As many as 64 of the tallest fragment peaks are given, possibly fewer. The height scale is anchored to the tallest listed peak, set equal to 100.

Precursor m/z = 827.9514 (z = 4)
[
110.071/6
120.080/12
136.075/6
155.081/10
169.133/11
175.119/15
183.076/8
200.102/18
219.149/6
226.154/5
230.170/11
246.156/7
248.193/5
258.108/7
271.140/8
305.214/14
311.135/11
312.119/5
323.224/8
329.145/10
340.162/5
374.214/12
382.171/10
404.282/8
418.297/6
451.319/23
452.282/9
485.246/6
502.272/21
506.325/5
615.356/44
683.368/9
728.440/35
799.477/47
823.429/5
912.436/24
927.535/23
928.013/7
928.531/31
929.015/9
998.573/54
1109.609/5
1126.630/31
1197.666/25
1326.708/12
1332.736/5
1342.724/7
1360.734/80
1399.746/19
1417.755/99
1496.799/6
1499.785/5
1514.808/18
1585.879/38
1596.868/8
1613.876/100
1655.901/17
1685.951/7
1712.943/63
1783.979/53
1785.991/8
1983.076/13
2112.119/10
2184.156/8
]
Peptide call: no confident match
Measured neutral mass: 3307.776 Da

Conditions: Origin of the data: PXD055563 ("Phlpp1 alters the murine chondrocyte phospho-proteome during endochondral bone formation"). Taxonomy: Mus musculus. Sample conditions: material: chondrocytes; extract: total protein (unenriched); fraction: 09. The proteins were cleaved with trypsin. Instrument | Orbitrap Fusion Lumos.